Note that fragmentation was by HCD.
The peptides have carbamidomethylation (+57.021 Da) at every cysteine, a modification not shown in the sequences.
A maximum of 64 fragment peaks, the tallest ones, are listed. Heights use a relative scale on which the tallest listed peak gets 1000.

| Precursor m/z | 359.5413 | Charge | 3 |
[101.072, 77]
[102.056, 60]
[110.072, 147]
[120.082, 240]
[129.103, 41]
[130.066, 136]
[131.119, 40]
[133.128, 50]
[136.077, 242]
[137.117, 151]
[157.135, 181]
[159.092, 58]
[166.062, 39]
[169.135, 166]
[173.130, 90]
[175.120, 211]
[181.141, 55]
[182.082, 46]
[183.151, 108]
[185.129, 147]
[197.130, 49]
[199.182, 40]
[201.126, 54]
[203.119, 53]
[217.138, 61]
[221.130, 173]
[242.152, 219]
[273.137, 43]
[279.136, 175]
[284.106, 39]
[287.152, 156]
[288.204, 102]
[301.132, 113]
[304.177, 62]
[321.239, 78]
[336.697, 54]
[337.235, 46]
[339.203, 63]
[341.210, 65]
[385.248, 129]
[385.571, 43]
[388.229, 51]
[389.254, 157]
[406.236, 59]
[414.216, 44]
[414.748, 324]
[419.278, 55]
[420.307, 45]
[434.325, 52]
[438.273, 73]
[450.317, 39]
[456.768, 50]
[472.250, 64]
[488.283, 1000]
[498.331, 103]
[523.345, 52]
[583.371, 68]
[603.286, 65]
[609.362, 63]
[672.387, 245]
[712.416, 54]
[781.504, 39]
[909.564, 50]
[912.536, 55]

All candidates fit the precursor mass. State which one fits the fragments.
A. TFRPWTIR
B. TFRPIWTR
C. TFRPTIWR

Result: A, TFRPWTIR.

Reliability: 0.99
Fragment annotation: 175.120 is y1, 288.204 is y2, 389.254 is y3, 672.387 is y5, 336.697 is y5++, 414.748 is y6++, 488.283 is y7++, 203.119 is b3++, 406.236 is y6-NH3++, 221.130 is a2, 120.082 is imm(F), 159.092 is imm(W)